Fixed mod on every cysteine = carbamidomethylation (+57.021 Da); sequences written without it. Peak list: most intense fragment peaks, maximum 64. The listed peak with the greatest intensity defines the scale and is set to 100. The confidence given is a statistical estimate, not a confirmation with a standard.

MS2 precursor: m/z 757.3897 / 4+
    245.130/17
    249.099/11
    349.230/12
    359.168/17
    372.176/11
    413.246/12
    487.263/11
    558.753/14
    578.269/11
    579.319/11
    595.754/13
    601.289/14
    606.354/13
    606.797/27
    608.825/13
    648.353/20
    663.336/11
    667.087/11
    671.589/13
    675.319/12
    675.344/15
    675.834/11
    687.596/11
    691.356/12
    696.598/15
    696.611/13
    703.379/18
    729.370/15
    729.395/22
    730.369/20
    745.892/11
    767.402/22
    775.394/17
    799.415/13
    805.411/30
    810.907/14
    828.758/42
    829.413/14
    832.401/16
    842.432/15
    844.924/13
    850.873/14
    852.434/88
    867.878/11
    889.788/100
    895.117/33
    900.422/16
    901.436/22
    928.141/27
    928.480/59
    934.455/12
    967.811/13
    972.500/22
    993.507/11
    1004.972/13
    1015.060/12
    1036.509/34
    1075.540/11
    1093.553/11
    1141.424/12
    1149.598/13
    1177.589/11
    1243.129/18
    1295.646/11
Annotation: y5 at 578.269 | y10 at 1075.540 | y11 2+ +H at 606.797 | y12 2+ +H at 675.319 | y14 2+ +SL at 775.394 | y15 2+ +N at 832.401 | y19 2+ at 1036.509 | y19 3+ at 691.356 | y21 2+ +LL at 1149.598 | y23 3+ +AD at 828.758 | y24 3+ +A at 852.434 | y25 3+ +Q at 895.117 | y25 4+ at 671.589 | y26 3+ +V at 928.141 | b2 +LM at 245.130 | b7 at 729.370 | b8 +L at 842.432 | y26 3+ isotope at 928.480
Leading candidate: LMVQAADLLSAIHNSLHHGIQAQNDTTK
Assignment confidence: 90%
Runners-up: n/a
Mods: none; Elemental formula: C129H212N40O42S; Monoisotopic mass: 3025.5404 Da; Backbone bonds with an ion: 13 of 27; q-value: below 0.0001; Protein: N-alpha-acetyltransferase 35, NatC auxiliary subunit (NAA35, Q5VZE5); Position in protein: 264-291; Observed mass: 3025.530 Da; Order not fixed by the main ion series: L1-M2, A6-D7, S10-H13, S15-L16, G19-Q23, N24-K28

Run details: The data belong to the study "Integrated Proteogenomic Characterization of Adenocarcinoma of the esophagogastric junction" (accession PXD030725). This one is from Homo sapiens. Proteins were subjected to digestion with trypsin. For these measurements the instrument was autoflex.